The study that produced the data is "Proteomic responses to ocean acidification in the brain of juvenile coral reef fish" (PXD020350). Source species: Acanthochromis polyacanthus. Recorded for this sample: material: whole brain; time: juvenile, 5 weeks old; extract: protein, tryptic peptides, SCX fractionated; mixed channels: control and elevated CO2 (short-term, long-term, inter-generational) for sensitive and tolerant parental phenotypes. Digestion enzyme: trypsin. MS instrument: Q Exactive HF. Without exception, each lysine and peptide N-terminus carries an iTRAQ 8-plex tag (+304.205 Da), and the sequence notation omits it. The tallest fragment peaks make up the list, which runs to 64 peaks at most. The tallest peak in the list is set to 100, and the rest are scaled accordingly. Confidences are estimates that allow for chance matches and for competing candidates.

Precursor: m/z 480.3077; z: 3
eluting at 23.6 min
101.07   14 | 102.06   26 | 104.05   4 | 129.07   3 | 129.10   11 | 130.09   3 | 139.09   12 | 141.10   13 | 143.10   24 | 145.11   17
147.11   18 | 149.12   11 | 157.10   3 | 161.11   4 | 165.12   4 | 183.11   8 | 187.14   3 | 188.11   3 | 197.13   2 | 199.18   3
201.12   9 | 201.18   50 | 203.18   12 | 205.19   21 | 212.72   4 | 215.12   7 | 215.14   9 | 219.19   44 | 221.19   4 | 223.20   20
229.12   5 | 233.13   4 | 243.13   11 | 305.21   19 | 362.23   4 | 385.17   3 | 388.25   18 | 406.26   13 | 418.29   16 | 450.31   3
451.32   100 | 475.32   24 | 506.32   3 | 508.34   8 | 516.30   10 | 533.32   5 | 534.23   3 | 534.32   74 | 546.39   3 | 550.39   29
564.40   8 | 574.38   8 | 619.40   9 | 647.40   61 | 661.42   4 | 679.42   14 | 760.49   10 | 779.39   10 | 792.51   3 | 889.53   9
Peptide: TQLLEVK
Match probability: 98%
Calculated mass: 1437.9016 Da | Mass error: -0.3 ppm | Bond coverage: 6 of 6 | Stretches of unproven order: none
Peak assignments:
101.07   14 Imm-Q | 102.06   26 Imm-E | 104.05   4 ? | 129.07   3 ? | 129.10   11 ? | 130.09   3 ? | 139.09   12 ? | 141.10   13 ? | 143.10   24 ? | 145.11   17 ?
147.11   18 ? | 149.12   11 ? | 157.10   3 ? | 161.11   4 ? | 165.12   4 ? | 183.11   8 ? | 187.14   3 ? | 188.11   3 ? | 197.13   2 ? | 199.18   3 ?
201.12   9 int(EV-CO) | 201.18   50 ? | 203.18   12 ? | 205.19   21 ? | 212.72   4 ? | 215.12   7 ? | 215.14   9 int(LE-CO) | 219.19   44 ? | 221.19   4 ? | 223.20   20 ?
229.12   5 int(EV) | 233.13   4 ? | 243.13   11 int(LE) | 305.21   19 cleaved tag | 362.23   4 ? | 385.17   3 ? | 388.25   18 y4-NH3++ | 406.26   13 b1 | 418.29   16 ? | 450.31   3 ?
451.32   100 y1 | 475.32   24 ? | 506.32   3 a2 | 508.34   8 ? | 516.30   10 b2-H2O | 533.32   5 ? | 534.23   3 ? | 534.32   74 b2 | 546.39   3 ? | 550.39   29 y2
564.40   8 ? | 574.38   8 ? | 619.40   9 a3 | 647.40   61 b3 | 661.42   4 y3-H2O | 679.42   14 y3 | 760.49   10 b4 | 779.39   10 ? | 792.51   3 y4 | 889.53   9 b5